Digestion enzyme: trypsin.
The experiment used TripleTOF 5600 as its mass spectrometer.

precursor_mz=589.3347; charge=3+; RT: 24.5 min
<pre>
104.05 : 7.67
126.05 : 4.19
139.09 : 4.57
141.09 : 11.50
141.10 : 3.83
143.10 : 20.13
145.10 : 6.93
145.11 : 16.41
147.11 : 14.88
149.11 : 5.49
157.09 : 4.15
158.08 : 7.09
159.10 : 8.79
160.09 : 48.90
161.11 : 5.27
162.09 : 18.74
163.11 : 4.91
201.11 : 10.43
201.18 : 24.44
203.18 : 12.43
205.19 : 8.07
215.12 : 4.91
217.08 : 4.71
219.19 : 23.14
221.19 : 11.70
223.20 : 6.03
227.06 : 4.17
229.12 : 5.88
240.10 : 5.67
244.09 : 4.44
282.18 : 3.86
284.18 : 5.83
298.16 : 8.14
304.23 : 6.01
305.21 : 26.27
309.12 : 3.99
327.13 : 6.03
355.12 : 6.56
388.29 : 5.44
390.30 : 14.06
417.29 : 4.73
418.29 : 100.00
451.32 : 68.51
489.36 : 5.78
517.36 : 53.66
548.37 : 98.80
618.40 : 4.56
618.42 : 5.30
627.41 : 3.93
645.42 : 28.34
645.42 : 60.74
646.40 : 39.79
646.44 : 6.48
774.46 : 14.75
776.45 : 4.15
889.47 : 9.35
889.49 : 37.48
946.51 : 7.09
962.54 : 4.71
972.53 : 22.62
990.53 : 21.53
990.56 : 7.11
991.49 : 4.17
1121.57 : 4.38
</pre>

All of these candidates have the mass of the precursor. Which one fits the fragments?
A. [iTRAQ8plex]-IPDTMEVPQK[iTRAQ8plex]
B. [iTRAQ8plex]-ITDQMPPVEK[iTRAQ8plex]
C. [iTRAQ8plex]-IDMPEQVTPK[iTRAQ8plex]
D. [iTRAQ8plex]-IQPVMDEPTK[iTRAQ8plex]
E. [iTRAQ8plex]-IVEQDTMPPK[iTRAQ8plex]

E fits best. Matched b and y ions per candidate: 3 for A, 3 for B, 3 for C, 2 for D and 11 for E.

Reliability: confident
Matched peaks: 104.05 -> imm M, 217.08 -> internal DT, 229.12 -> internal VE, 244.09 -> internal QD, 305.21 -> tag ion, 390.30 -> a1, 418.29 -> b1, 451.32 -> y1, 489.36 -> a2, 517.36 -> b2, 548.37 -> y2, 627.41 -> y3-H2O, 645.42 -> y3, 646.40 -> b3, 774.46 -> b4, 776.45 -> y4, 889.49 -> b5, 962.54 -> a6, 972.53 -> b6-H2O, 990.53 -> b6, 1121.57 -> b7